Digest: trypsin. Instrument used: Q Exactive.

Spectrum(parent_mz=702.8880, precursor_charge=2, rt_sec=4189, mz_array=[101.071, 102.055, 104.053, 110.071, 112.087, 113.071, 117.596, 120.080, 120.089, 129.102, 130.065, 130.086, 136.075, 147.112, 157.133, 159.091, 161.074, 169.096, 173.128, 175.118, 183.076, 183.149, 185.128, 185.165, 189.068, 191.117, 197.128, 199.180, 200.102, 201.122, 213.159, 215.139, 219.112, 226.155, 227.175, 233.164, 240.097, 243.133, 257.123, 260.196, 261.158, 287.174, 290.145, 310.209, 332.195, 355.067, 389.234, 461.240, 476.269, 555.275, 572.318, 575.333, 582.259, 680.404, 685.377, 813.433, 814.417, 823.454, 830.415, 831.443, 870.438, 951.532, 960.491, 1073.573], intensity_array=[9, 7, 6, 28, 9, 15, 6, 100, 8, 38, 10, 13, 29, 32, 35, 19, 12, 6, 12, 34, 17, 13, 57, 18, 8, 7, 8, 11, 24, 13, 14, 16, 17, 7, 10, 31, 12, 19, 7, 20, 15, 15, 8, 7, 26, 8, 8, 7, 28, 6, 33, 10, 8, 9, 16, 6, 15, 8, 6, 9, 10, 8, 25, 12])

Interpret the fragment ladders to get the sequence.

Precursor m/z = 702.8880, charge = 2+, neutral mass = 1403.761 Da.

y ions, from the C-terminus, starting at water plus a proton (19.018):
y1 147.112: +128.094 = K
y2 260.196: +113.084 = L/I
y3 389.234: +129.038 = E
y4 476.269: +87.035 = S
y5 575.333: +99.064 = V
y7 831.443: +256.110 = possibly Q + Q
y8 960.491: +129.048 = E
y9 1073.573: +113.082 = L/I
The last y ion falls 331.20 short of MH+, which corresponds to residues not identified by this step

Take a proton (1.007) as the start and read the b series from the N-terminus:
b2 185.128: +184.121 = a gap that may be A + L/I (this step gives no order)
b3 332.195: +147.067 = F

That gives <gap 184.121>FLE<gap 256.110>VSELK; these steps do not settle the rest. L = Leu or Ile.

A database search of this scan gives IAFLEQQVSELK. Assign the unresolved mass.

IA accounts for the 184.121 gap (calc. 184.121).
QQ accounts for the 256.110 gap (calc. 256.117).
The peptide's calculated mass is 1403.766 Da.

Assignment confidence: 0.99
Ion assignments:
ion	m/z
immonium F	120.080
b2	185.128
y1-H2O	129.102
a2	157.133
y1	147.112
y4	476.269
b3	332.195
y8	960.491
y2	260.196
y6-H2O	685.377
y7-NH3	814.417
y1-NH3	130.086
y9	1073.573
y5	575.333
y7	831.443
immonium Q	101.071
y3	389.234
immonium E	102.055
int AFLE	461.240
y7-H2O	813.433